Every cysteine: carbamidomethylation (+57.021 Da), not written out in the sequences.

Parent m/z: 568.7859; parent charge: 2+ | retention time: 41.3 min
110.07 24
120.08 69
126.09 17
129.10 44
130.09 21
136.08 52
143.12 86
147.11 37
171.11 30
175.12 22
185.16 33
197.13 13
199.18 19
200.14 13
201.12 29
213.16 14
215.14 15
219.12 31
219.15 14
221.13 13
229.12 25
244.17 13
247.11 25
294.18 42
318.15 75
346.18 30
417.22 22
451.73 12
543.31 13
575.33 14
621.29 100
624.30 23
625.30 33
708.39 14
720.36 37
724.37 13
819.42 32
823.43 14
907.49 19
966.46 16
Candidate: GIM[Oxidation]VVPDDFK (prob. 99%)
Modifications: oxidation on M3; Monoisotopic mass: 1135.5583 Da; Cleavages seen: 6 of 9; Order not fixed by the main ion series: G1-I2, P6-D8
Assignments:
mz,ion
120.08,F immonium
129.10,y1-18
130.09,y1-17
143.12,a2
147.11,y1
171.11,b2
197.13,int. VP
219.12,int. M[Oxidation]V-28
247.11,int. M[Oxidation]V
294.18,y2
318.15,b3
346.18,int. M[Oxidation]VV
417.22,b4
621.29,y5
720.36,y6
819.42,y7
966.46,y8

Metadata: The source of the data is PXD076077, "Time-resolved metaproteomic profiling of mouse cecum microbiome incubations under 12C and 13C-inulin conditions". Digestion protease: trypsin. Peptides were fragmented with HCD and the spectra were recorded on Orbitrap Fusion.